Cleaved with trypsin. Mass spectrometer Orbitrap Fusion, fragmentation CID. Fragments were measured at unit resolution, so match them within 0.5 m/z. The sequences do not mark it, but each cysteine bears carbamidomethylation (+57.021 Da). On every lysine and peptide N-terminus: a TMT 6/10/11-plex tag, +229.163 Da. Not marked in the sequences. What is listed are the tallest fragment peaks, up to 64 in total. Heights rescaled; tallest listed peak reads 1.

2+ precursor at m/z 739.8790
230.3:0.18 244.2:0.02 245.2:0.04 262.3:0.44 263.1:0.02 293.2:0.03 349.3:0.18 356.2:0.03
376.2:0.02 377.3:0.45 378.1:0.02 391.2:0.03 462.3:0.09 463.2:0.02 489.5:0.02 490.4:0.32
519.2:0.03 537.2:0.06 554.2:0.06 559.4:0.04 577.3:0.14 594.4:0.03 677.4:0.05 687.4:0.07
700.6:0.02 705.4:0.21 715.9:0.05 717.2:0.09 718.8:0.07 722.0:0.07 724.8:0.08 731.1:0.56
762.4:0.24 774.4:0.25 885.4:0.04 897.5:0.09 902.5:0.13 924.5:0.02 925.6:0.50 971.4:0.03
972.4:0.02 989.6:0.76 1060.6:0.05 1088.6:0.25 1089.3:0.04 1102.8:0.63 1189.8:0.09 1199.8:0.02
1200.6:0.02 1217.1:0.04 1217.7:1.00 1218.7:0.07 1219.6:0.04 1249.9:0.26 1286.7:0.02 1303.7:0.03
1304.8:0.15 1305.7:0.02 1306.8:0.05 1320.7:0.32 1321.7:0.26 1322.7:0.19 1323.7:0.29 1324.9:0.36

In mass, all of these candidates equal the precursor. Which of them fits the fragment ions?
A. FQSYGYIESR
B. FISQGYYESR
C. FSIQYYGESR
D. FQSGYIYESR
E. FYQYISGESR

Answer: B, FISQGYYESR. Matched b and y ions by option: 8 for A, 17 for B, 11 for C, 9 for D and 7 for E.

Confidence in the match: very high, 99%
Assignments:
- y2, 262.3
- y3, 391.2
- y4, 554.2
- y5, 717.2
- y6, 774.4
- y7, 902.5
- y8, 989.6
- y9, 1102.8
- b1, 377.3
- b2, 490.4
- b3, 577.3
- b4, 705.4
- b5, 762.4
- b6, 925.6
- b7, 1088.6
- b8, 1217.7
- b9, 1304.8
- y2-H2O, 244.2
- y2-NH3, 245.2
- y4-NH3, 537.2
- y7-NH3, 885.4
- y8-H2O, 971.4
- b3-H2O, 559.4
- b4-H2O, 687.4
- b8-H2O, 1199.8
- b8-NH3, 1200.6
- b9-H2O, 1286.7
- a1, 349.3
- a2, 462.3
- a4, 677.4
- a6, 897.5
- a7, 1060.6
- p-H2O++, 731.1
- y8-H2O isotope, 972.4
- b8 isotope, 1218.7
- b9 isotope, 1305.7